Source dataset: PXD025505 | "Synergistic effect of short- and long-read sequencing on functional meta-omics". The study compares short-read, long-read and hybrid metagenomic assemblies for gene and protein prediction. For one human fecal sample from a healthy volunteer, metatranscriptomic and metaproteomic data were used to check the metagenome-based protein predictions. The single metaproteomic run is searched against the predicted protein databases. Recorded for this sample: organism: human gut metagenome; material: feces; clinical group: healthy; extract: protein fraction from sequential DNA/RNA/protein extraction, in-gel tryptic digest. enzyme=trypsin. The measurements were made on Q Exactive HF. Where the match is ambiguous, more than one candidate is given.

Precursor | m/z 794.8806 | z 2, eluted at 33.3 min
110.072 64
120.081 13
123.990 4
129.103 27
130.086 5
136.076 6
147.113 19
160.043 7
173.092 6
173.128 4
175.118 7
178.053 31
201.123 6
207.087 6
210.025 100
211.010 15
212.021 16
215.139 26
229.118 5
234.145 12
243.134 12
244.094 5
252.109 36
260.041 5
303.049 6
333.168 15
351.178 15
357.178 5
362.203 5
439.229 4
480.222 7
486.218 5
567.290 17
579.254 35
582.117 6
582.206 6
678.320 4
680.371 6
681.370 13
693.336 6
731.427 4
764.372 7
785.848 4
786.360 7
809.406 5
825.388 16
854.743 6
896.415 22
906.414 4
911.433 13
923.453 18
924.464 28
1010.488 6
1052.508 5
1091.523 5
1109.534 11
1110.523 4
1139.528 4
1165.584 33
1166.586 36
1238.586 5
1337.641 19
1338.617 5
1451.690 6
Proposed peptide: HNVENVAFVGC[+57.0215]GASK (99%)
Mods: carbamidomethylation on C11; Molecular formula: C67H105N21O22S; Theoretical neutral mass: 1587.7464 Da; Cleavages seen: 11 of 14; Observed mass: 1587.747 Da; Residues the ladder does not order: N5-V6, G10-C11, G12-A13
Fragment annotation:
110.072 64 H immonium
120.081 13 F immonium
123.990 4 none
129.103 27 y1-H2O
130.086 5 y1-NH3
136.076 6 none
147.113 19 y1
160.043 7 none
173.092 6 none
173.128 4 none
175.118 7 none
178.053 31 none
201.123 6 int VE-CO
207.087 6 none
210.025 100 none
211.010 15 none
212.021 16 none
215.139 26 none
229.118 5 int VE
234.145 12 y2
243.134 12 none
244.094 5 int EN
252.109 36 b2
260.041 5 none
303.049 6 none
333.168 15 b3-H2O
351.178 15 b3
357.178 5 none
362.203 5 y4
439.229 4 none
480.222 7 b4
486.218 5 none
567.290 17 none
579.254 35 y6
582.117 6 none
582.206 6 none
678.320 4 y7
680.371 6 none
681.370 13 none
693.336 6 b6
731.427 4 none
764.372 7 b7
785.848 4 none
786.360 7 precursor-NH3++
809.406 5 none
825.388 16 y8
854.743 6 none
896.415 22 y9
906.414 4 none
911.433 13 b8
923.453 18 none
924.464 28 none
1010.488 6 b9
1052.508 5 none
1091.523 5 y11-H2O
1109.534 11 y11
1110.523 4 none
1139.528 4 none
1165.584 33 none
1166.586 36 none
1238.586 5 y12
1337.641 19 y13
1338.617 5 none
1451.690 6 y14